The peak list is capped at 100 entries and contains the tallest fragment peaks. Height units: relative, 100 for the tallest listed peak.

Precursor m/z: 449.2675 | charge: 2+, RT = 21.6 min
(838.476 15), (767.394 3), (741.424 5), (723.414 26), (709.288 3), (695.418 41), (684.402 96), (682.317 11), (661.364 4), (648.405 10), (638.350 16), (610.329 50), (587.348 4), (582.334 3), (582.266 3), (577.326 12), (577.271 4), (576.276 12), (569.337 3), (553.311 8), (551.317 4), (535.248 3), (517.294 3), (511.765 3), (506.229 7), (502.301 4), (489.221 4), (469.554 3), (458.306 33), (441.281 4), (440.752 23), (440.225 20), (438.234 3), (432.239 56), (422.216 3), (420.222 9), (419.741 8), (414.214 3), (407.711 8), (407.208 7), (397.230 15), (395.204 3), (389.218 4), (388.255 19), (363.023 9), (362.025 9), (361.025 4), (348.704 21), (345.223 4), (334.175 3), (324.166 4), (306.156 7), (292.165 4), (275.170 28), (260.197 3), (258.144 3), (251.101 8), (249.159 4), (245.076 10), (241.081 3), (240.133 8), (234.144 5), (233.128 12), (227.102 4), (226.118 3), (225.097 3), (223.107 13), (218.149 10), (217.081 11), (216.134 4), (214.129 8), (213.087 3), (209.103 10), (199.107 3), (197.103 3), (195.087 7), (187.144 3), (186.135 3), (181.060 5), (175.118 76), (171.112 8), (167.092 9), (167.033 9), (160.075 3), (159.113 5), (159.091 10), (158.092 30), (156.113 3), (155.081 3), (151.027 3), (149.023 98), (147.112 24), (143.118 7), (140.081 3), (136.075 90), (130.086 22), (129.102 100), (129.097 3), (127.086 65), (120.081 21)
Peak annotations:
175.118 y1 +R
345.223 y3 +GL
458.306 y4 +L
587.348 y5 +E
684.402 y6 +P
214.129 b1 +(cam)-R
440.225 b3 +PE
553.311 b4 +L
610.329 b5 +G
723.414 b6 +L
158.092 y1-NH3
441.281 y4-NH3
569.337 y5-H2O
422.216 b3-H2O
186.135 a1
582.334 a5
695.418 a6
440.752 precursor-NH3(2+)
Best hit: (cam)-RPELGLR
Match confidence: 85%
Runners-up: something unlisted (15%)
Modifications: carbamidomethylation on the N-terminus | Molecular formula: C38H68N14O11 | Error: +1.4 ppm | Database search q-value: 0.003 | Protein match: Dolichyl-diphosphooligosaccharide--protein glycosyltransferase subunit STT3 (STT3, P39007) | Order not shown by the fragments: none

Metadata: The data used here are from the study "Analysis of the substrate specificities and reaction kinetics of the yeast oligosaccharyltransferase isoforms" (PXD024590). The biological material was derived from Saccharomyces cerevisiae. Sample conditions: strain: BY4742 derivative; material: purified oligosaccharyltransferase complex; genotype: OST3 complex only (ost6 deletion, OST3 overexpression, OST4-1D4 tag); extract: tryptic peptides, EndoH deglycosylated. Digestion: trypsin. Acquired on Q Exactive with HCD.